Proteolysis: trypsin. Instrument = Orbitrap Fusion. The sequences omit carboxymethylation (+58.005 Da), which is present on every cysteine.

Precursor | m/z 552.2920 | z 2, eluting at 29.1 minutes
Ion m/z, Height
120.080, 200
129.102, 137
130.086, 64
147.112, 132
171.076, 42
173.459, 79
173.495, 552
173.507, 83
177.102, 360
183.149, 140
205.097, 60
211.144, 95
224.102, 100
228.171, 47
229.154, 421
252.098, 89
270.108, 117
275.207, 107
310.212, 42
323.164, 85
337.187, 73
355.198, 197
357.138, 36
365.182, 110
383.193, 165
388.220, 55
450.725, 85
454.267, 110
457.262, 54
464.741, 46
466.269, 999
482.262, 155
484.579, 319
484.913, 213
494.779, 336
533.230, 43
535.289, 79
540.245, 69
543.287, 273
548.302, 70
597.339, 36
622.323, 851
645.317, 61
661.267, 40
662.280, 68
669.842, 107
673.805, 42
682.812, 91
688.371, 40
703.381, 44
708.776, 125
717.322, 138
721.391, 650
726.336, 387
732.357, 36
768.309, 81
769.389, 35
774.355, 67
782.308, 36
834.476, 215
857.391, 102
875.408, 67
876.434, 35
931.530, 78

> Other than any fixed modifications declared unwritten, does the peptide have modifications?
Yes (deamidation on N1).

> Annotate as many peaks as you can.
129.102 y(1)-H2O+, 130.086 y(1)-NH3+, 147.112 y(1)+, 183.149 PL-CO internal, 211.144 PL internal, 228.171 VK internal, 252.098 b(3)-H2O+, 270.108 b(3)+, 275.207 y(2)+, 310.212 PLV internal, 355.198 a(4)+, 365.182 b(4)-H2O+, 383.193 b(4)+, 454.267 a(5)+, 457.262 y(8)-H2O++, 466.269 y(8)++, 482.262 b(5)+, 494.779 y(9)++, 535.289 y(4)+, 543.287 parent-H2O++, 622.323 y(5)+, 703.381 y(6)-H2O+, 721.391 y(6)+, 834.476 y(7)+, 931.530 y(8)+

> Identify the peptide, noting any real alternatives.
{"N(+0.98)GPLVSCVKK": 0.99}

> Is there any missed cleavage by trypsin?
1 left uncut: after K9.

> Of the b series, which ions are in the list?
b3, b4 and b5.

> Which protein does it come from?
Serotransferrin (TF, P09571), residues 32 to 41 (other genes whose proteins hold it: 23).